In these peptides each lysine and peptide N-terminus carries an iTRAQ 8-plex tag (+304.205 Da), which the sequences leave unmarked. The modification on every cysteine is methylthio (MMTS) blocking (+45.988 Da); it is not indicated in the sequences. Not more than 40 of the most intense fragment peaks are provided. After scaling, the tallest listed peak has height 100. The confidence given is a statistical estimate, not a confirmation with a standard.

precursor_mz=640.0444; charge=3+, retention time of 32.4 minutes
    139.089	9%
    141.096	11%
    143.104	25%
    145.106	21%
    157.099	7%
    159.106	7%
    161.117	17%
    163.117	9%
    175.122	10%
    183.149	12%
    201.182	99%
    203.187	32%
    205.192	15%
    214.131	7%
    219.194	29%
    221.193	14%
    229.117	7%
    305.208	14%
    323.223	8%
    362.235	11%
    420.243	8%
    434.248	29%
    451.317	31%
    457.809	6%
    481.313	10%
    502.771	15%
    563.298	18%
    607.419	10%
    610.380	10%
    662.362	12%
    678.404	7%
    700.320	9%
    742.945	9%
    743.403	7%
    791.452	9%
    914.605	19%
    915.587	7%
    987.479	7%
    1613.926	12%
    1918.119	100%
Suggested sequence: EEVEGRPPIGVK
Certainty: very high, 99%
Formula: C71[13C]14H144N22[15N]2O25
Intensity explained: 36%
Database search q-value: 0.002
Organism: Homo sapiens
Order not shown by the fragments: E4-R6, P7-I9, G10-V11
Peaks accounted for:
    139.089	9% (?)
    141.096	11% (?)
    143.104	25% (?)
    145.106	21% (?)
    157.099	7% (?)
    159.106	7% (?)
    161.117	17% (?)
    163.117	9% (?)
    175.122	10% (?)
    183.149	12% (?)
    201.182	99% (?)
    203.187	32% (?)
    205.192	15% (?)
    214.131	7% (?)
    219.194	29% (?)
    221.193	14% (?)
    229.117	7% (?)
    305.208	14% (?)
    323.223	8% (?)
    362.235	11% (?)
    420.243	8% (?)
    434.248	29% (b1)
    451.317	31% (y1)
    457.809	6% (y6²⁺)
    481.313	10% (?)
    502.771	15% (b6²⁺)
    563.298	18% (b2)
    607.419	10% (y3)
    610.380	10% (?)
    662.362	12% (b3)
    678.404	7% (?)
    700.320	9% (?)
    742.945	9% (y11²⁺)
    743.403	7% (?)
    791.452	9% (?)
    914.605	19% (y6)
    915.587	7% (?)
    987.479	7% (?)
    1613.926	12% (?)
    1918.119	100% (parent)

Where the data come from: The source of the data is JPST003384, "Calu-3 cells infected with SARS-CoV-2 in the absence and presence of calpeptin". The biological source of the sample is Homo sapiens. Recorded for this sample: strain: Calu-3; material: cells. Digestion was done with trypsin. Data acquired on TripleTOF 5600.